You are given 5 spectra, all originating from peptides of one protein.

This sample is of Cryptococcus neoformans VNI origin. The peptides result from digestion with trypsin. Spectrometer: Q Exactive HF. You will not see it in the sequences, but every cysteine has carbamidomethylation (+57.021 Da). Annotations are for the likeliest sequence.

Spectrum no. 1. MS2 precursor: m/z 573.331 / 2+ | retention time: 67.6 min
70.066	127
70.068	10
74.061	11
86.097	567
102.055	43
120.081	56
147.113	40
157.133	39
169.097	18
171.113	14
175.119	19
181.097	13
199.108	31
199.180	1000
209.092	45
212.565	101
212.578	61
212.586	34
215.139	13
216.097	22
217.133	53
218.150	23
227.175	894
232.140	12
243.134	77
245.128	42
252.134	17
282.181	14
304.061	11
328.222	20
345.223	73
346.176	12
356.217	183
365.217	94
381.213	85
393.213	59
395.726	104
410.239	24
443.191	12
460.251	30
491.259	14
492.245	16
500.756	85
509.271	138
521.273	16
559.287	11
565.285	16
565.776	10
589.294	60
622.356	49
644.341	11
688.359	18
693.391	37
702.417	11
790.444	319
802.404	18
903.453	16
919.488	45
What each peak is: 147.113 y1; 218.150 y2; 381.213 y3; 509.271 y4; 622.356 y5; 693.391 y6; 790.444 y7; 395.726 y7^2+; 919.488 y8; 460.251 y8^2+; 227.175 b2; 356.217 b3; 491.259 y4-H2O; 492.245 y4-NH3; 199.180 a2; 328.222 a3; 169.097 internal-PA; 215.139 internal-LE-CO; 243.134 internal-LE; 282.181 internal-PAI; 410.239 internal-PAIQ; 644.341 internal-PAIQYA; 70.066 imm. P; 86.097 imm. L/I; 102.055 imm. E
Peptide matches:
  LLEPAIQYAK: very strong
Another precursor seems to contribute: FPTNVEDIGR [z=2] - 175.119 y1; 232.140 y2; 245.128 b2; 345.223 y3; 346.176 b3; 559.287 b5; 589.294 y5; 688.359 y6; 802.404 y7; 903.453 y8

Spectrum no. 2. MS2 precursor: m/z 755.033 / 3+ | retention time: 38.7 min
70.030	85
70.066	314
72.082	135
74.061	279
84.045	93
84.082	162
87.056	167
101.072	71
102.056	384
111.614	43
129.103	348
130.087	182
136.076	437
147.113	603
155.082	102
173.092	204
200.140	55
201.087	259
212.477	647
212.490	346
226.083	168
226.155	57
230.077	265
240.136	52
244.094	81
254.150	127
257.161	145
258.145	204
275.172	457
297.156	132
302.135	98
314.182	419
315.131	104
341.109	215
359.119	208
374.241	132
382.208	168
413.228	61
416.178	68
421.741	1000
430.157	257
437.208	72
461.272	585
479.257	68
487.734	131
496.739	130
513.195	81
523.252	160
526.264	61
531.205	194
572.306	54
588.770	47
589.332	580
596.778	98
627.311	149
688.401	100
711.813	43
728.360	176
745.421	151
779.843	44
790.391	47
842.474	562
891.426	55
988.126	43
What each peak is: 147.113 y1; 74.061 y1^2+; 275.172 y2; 374.241 y3; 461.272 y4; 589.332 y5; 688.401 y6; 745.421 y7; 842.474 y8; 421.741 y8^2+; 479.257 y9^2+; 200.140 b2; 314.182 b3; 526.264 b5; 627.311 b6; 728.360 b7; 891.426 b8; 496.739 b9^2+; 596.778 b11^2+; 129.103 y1-H2O; 130.087 y1-NH3; 257.161 y2-H2O; 258.145 y2-NH3; 572.306 y5-NH3; 413.228 y8-NH3^2+; 297.156 b3-NH3; 437.208 b8-H2O^2+; 487.734 b9-H2O^2+; 523.252 b10-H2O^2+; 779.843 b15-NH3^2+; 155.082 internal-PG; 173.092 internal-TA; 201.087 internal-AE; 226.083 internal-EN-H2O; 230.077 internal-ND; 244.094 internal-EN; 254.150 internal-PGV; 302.135 internal-TAE; 315.131 internal-AEN; 341.109 internal-END-H2O; 359.119 internal-END; 382.208 internal-PGVQ; 416.178 internal-TAEN; 430.157 internal-AEND; 70.066 imm. P; 72.082 imm. V; 84.045 imm. E-H2O; 84.082 imm. K-NH3; 87.056 imm. N; 101.072 imm. Q; 102.056 imm. E; 136.076 imm. Y
Peptide matches:
  KANPDTTYTAENDPGVQSVQK: very strong

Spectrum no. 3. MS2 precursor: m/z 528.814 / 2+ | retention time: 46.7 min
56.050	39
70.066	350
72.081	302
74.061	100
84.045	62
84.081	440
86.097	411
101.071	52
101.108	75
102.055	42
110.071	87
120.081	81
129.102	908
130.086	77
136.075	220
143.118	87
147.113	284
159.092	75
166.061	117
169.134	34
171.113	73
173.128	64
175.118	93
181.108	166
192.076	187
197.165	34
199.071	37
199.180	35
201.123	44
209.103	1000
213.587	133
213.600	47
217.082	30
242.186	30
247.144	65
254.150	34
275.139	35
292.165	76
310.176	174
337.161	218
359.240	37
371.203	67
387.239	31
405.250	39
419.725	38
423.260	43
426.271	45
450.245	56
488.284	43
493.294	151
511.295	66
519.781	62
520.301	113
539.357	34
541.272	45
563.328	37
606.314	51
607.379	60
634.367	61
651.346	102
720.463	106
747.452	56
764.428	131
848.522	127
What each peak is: 147.113 y1; 310.176 y2; 423.260 y3; 607.379 y5; 720.463 y6; 848.522 y7; 493.294 y8^2+; 209.103 b2; 337.161 b3; 450.245 b4; 563.328 b5; 634.367 b6; 747.452 b7; 129.102 y1-H2O; 130.086 y1-NH3; 292.165 y2-H2O; 405.250 y3-H2O; 181.108 a2; 520.301 precursor-NH3^2+; 426.271 internal-QIIA; 84.045 imm. Q-NH3; 84.081 imm. K-NH3; 86.097 imm. L/I; 101.071 imm. Q; 101.108 imm. K; 110.071 imm. H; 136.075 imm. Y
Peptide matches:
  AHQIIALYK: very strong

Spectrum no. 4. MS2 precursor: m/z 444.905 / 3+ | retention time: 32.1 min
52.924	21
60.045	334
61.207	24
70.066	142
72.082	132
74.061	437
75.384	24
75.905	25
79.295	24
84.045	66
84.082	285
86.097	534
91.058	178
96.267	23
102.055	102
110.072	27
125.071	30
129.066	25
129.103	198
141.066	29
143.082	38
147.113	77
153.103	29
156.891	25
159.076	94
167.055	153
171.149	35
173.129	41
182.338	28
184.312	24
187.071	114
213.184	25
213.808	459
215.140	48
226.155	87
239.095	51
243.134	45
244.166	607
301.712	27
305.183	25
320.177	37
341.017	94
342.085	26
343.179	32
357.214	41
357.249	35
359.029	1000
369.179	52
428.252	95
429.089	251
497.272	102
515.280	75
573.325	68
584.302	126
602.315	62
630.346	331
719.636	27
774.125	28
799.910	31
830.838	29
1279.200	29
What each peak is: 147.113 y1; 74.061 y1^2+; 244.166 y2; 357.249 y3; 573.325 y5; 630.346 y6; 357.214 b3; 428.252 b4; 515.280 b5; 602.315 b6; 129.103 y1-H2O; 226.155 y2-H2O; 497.272 b5-H2O; 584.302 b6-H2O; 343.179 b7-H2O^2+; 60.045 imm. S; 70.066 imm. P; 84.045 imm. E-H2O; 84.082 imm. K-NH3; 86.097 imm. L/I; 102.055 imm. E
Peptide matches:
  KLDASSTGESIPK: very strong

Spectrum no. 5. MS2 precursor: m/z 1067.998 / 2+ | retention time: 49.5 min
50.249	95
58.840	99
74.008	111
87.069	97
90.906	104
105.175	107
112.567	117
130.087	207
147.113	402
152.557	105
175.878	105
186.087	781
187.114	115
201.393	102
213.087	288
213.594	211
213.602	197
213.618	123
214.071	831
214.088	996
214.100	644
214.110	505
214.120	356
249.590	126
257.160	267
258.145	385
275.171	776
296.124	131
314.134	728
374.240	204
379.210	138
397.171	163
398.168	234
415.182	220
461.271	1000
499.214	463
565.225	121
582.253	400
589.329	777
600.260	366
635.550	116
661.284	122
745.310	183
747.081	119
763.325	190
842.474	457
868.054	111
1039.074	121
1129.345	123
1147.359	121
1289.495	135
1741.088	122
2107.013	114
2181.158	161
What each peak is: 147.113 y1; 275.171 y2; 374.240 y3; 461.271 y4; 589.329 y5; 842.474 y8; 186.087 b2; 398.168 b4; 499.214 b5; 600.260 b6; 763.325 b7; 130.087 y1-NH3; 257.160 y2-H2O; 258.145 y2-NH3; 582.253 b6-H2O; 745.310 b7-H2O; 213.087 internal-PD; 296.124 internal-PDT-H2O; 314.134 internal-PDT; 415.182 internal-PDTT
Peptide matches:
  ANPDTTYTAENDPGVQSVQK: very strong

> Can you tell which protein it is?
Transaldolase (CNAG_01984, J9VV89).

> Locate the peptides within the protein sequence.
LLEPAIQYAK (52-61), AHQIIALYK (113-121), KANPDTTYTAENDPGVQSVQK (189-209), ANPDTTYTAENDPGVQSVQK (190-209), KLDASSTGESIPK (263-275).

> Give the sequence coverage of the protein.
They cover 53 of 323 residues (16%).